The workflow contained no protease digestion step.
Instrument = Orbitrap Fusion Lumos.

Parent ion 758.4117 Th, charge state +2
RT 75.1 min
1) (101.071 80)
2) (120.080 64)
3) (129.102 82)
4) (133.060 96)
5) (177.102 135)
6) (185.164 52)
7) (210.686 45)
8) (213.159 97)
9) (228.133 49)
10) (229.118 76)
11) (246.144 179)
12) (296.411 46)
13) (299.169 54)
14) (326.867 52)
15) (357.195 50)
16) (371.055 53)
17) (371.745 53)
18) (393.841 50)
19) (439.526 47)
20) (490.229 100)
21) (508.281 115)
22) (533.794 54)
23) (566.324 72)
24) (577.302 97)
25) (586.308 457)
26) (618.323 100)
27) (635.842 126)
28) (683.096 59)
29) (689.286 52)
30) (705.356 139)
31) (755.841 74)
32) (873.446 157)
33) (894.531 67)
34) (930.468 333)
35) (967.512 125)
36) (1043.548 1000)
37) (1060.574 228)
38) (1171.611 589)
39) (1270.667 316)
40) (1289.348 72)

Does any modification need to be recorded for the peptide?
None.

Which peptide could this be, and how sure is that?
1. GFGDLKSPAGLQVLN | 99%

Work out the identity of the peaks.
101.071 = imm(Q), 120.080 = imm(F), 133.060 = y1, 177.102 = a2, 185.164 = int VL-CO, 213.159 = int VL, 228.133 = y2-H2O, 229.118 = y2-NH3, 246.144 = y2, 299.169 = int GLQ, 490.229 = b5, 577.302 = b12-H2O 2+, 586.308 = b12 2+, 618.323 = b6, 635.842 = b13 2+, 705.356 = b7, 873.446 = b9, 930.468 = b10, 1043.548 = b11, 1171.611 = b12, 1270.667 = b13